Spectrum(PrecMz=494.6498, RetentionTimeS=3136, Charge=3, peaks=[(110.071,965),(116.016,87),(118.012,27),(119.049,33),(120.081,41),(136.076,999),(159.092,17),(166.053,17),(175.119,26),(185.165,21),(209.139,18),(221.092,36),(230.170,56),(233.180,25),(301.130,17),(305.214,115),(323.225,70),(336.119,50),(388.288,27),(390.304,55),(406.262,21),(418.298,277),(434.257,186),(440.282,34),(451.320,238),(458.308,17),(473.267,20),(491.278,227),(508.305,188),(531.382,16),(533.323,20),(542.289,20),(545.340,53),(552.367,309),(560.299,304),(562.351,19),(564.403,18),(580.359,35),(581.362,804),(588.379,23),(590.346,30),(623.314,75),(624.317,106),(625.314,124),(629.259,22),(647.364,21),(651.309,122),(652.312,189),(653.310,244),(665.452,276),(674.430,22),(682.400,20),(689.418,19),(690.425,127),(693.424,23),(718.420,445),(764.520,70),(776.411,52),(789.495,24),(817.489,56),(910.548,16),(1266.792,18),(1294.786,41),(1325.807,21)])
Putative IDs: {"(tmtpro)-LYHVLTK(tmtpro)": "50%", "(tmtpro)-IYHVLTK(tmtpro)": "50%"}
Precursor neutral mass: 1480.928 Da
Assignments, taking the likeliest candidate:
| m/z | ion |
|---|---|
| 110.07 | H immonium |
| 136.08 | Y immonium |
| 301.13 | int(YH) |
| 305.21 | intact tag |
| 390.30 | a1 |
| 418.30 | b1 |
| 451.32 | y1 |
| 552.37 | y2 |
| 581.36 | b2 |
| 665.45 | y3 |
| 690.43 | a3 |
| 718.42 | b3 |
| 764.52 | y4 |
| 789.50 | a4 |
| 817.49 | b4 |

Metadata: Sample organism: Rattus norvegicus. The sample was digested using trypsin. Which instrument? Q Exactive HF.